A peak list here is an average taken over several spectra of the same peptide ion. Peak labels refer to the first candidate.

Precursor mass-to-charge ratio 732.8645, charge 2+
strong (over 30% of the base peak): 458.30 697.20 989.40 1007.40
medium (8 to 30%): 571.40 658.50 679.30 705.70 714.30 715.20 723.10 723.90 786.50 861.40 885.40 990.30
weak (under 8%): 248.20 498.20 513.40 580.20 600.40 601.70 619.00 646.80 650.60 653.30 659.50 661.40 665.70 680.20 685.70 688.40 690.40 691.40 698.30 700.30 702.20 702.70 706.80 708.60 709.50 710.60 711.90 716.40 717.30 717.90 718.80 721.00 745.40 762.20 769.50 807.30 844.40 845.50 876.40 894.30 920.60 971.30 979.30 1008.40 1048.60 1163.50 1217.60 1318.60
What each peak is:
248.20 y2 +TK
458.30 y4 +PI
571.40 y5 +I
658.50 y6 +S
786.50 y7 +Q
885.40 y8 +V
1048.60 y9 +Y
580.20 b5
679.30 b6 +V
807.30 b7 +Q
894.30 b8 +S
1007.40 b9 +I
1217.60 b11 +PI
1318.60 b12 +T
769.50 y7-NH3
661.40 b6-H2O
876.40 b8-H2O
989.40 b9-H2O
659.50 y6 13C
680.20 b6 13C
990.30 b9-H2O 13C
1008.40 b9 13C
Putative IDs: {"GDEDYVQSIPITK": 0.99}
Calculated mass: 1463.7144 Da
Bonds covered: 8 of 12
Organism: Schizosaccharomyces pombe
Order not shown by the fragments: G1-D4, P10-I11

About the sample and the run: In terms of species, the sample is from Schizosaccharomyces pombe. Note that fragmentation was by CID. Expect fragment mass errors of up to 0.5 m/z.